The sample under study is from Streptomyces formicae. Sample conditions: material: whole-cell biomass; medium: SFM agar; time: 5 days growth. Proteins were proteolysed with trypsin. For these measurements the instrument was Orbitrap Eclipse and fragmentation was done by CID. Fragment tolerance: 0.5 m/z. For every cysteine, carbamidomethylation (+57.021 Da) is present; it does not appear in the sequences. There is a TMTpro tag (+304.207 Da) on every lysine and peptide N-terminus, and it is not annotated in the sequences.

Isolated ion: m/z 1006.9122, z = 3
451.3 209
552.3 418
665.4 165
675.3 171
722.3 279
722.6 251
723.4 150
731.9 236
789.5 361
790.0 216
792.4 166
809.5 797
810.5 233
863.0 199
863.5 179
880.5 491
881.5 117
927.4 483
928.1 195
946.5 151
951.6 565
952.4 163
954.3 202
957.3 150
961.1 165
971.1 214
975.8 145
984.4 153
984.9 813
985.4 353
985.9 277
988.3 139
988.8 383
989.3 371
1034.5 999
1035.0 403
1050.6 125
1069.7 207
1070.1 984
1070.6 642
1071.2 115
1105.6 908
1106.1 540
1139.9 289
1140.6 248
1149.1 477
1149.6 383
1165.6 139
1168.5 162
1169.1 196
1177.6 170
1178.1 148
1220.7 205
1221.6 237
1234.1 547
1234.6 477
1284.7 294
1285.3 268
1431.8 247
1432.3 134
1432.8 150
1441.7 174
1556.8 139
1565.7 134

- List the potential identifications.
  * LKELEQIDFEDVAASGLTK, 0.99

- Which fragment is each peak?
  451.3	y1
552.3	y2
665.4	y3
675.3	b6²⁺
722.3	y4
731.9	b7²⁺
789.5	b8²⁺
809.5	y5
810.5	y5 iso1
863.0	b9²⁺
880.5	y6
881.5	y6 iso1
927.4	b10²⁺
951.6	y7
984.9	b11²⁺
1034.5	b12²⁺
1050.6	y8
1070.1	b13²⁺
1105.6	b14²⁺
1140.6	b15-NH3²⁺ or b15-H2O²⁺
1149.1	b15²⁺
1165.6	y9
1169.1	b16-NH3²⁺ or b16-H2O²⁺
1177.6	b16²⁺
1234.1	b17²⁺
1284.7	b18²⁺
1441.7	y11
1556.8	y12